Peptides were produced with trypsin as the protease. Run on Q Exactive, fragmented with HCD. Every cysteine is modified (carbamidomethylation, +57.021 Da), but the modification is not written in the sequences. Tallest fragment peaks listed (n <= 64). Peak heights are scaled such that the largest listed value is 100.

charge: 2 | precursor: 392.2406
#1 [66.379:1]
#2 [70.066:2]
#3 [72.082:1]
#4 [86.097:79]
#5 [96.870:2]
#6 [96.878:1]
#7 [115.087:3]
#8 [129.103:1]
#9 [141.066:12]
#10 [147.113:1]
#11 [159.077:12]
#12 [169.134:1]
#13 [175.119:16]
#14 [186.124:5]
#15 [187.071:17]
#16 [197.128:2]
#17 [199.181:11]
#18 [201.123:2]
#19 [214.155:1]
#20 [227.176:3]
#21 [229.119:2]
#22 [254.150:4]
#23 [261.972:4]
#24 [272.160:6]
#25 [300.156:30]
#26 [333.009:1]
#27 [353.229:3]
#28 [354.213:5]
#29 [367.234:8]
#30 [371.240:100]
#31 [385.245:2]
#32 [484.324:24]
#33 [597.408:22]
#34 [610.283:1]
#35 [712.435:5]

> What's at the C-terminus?
R, that is, arginine.

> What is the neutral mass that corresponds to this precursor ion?
It is 782.467 Da, since (m/z − 1.00728) × 2 gives that value.

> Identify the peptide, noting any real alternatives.
ADLIPVR (99%)

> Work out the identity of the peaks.
70.07 → imm P
72.08 → imm V
86.10 → imm L/I
159.08 → a(2)
169.13 → internal PV-CO
175.12 → y(1)
187.07 → b(2)
197.13 → internal PV
199.18 → internal LI-CO
201.12 → internal DL-CO
227.18 → internal LI
229.12 → internal DL
272.16 → a(3)
300.16 → b(3)
353.23 → y(3)-H2O
354.21 → y(3)-NH3
371.24 → y(3)
484.32 → y(4)
597.41 → y(5)
712.44 → y(6)

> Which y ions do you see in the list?
y1, y3, y4, y5 and y6.

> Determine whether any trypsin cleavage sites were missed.
No site was missed.

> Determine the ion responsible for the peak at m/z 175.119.
m/z 175.119 is due to y(1), that is, the last residue (R), charge 1+.